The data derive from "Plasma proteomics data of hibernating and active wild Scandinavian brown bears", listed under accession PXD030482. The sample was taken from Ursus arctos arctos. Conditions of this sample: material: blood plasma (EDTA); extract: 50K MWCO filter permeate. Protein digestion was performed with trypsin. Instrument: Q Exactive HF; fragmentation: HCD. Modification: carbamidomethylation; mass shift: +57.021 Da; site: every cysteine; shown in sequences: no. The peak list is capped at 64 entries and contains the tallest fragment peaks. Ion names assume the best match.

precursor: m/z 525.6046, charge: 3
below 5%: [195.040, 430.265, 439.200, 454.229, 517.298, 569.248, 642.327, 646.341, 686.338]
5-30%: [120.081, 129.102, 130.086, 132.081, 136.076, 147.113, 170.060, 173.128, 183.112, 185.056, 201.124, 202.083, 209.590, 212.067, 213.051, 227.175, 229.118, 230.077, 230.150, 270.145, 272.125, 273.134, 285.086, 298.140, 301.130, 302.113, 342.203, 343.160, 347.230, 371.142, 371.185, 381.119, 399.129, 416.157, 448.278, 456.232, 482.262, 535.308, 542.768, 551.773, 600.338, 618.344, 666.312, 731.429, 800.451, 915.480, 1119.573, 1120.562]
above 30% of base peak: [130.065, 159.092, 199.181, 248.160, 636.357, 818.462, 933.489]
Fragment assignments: 147.113 (y1); 248.160 (y2); 347.230 (y3); 448.278 (y4); 535.308 (y5); 636.357 (y6); 818.462 (y8); 933.489 (y9); 1119.573 (y10); 227.175 (b2); 342.203 (b3); 642.327 (b5); 129.102 (y1-H2O); 130.086 (y1-NH3); 230.150 (y2-H2O); 430.265 (y4-H2O); 517.298 (y5-H2O); 618.344 (y6-H2O); 731.429 (y7-H2O); 800.451 (y8-H2O); 915.480 (y9-H2O); 551.773 (y10-NH3++); 666.312 (y12-NH3++); 199.181 (a2); 173.128 (internal-TV-CO); 183.112 (internal-S[-18.0106]L); 185.056 (internal-DS[-18.0106]); 201.124 (internal-TV); 202.083 (internal-DN-CO); 229.118 (internal-LD); 230.077 (internal-DN); 273.134 (internal-NW-CO); 298.140 (internal-DS[-18.0106]L); 301.130 (internal-NW); 302.113 (internal-WD); 343.160 (internal-LDN); 416.157 (internal-DNW); 159.092 (Imm-W)
Candidates, best first: {"LLDNWDS[-18.0106]LTSTVTK": 0.50, "LLDNWDSLT[-18.0106]STVTK": 0.30}
The peaks do not settle the modification site.